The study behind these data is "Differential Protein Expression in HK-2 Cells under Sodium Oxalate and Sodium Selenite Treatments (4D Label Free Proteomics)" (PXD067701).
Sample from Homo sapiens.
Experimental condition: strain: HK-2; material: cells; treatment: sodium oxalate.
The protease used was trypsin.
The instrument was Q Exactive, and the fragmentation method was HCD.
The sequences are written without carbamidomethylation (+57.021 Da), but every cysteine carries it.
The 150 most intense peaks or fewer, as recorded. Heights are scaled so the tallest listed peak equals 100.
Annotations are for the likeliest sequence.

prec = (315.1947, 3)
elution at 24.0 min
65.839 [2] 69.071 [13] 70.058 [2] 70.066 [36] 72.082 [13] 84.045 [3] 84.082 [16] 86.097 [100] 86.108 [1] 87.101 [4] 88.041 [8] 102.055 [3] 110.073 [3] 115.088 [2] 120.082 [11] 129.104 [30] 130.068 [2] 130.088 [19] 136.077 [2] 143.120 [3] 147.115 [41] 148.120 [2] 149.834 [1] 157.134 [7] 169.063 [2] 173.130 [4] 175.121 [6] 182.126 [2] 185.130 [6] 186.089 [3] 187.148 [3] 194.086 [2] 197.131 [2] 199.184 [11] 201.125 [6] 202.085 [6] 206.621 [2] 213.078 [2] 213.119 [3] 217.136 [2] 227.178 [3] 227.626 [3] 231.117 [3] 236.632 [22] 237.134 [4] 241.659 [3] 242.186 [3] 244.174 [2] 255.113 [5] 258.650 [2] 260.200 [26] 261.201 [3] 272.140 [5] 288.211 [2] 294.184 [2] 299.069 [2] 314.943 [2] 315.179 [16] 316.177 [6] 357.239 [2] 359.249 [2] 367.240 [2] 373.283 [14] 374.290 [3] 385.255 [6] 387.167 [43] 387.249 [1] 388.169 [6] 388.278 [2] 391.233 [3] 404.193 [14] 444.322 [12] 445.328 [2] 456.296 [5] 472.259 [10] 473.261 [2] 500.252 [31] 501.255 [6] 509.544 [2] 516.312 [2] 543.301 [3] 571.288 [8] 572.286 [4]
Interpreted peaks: {"84.082": "immonium K-NH3", "86.097": "immonium L/I", "87.101": "immonium L/I M+1", "88.041": "a1", "129.104": "y1-H2O", "130.088": "y1-NH3", "147.115": "y1", "148.120": "y1 M+1", "157.134": "internal IA-CO", "185.130": "internal IA", "187.148": "y3 2+", "194.086": "b3 2+", "199.184": "internal LL-CO", "227.178": "internal LL", "255.113": "b2-NH3", "260.200": "y2", "261.201": "y2 M+1", "272.140": "b2", "373.283": "y3", "374.290": "y3 M+1", "387.167": "b3", "388.169": "b3 M+1", "444.322": "y4", "445.328": "y4 M+1", "472.259": "a4", "473.261": "a4 M+1", "500.252": "b4", "501.255": "b4 M+1", "571.288": "b5", "572.286": "b5 M+1"}
Shortlist:
1. DRDIALLK (99%)
Modifications: none
Molecular formula: C41H74N12O13
Calculated mass: 942.5498 Da
Intensity explained: 63%
Bonds covered: 6 of 7
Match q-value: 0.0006
From protein: Prothrombin (F2, P00735)
Location: 463-470
Species: Bos taurus
Measured neutral mass: 942.562 Da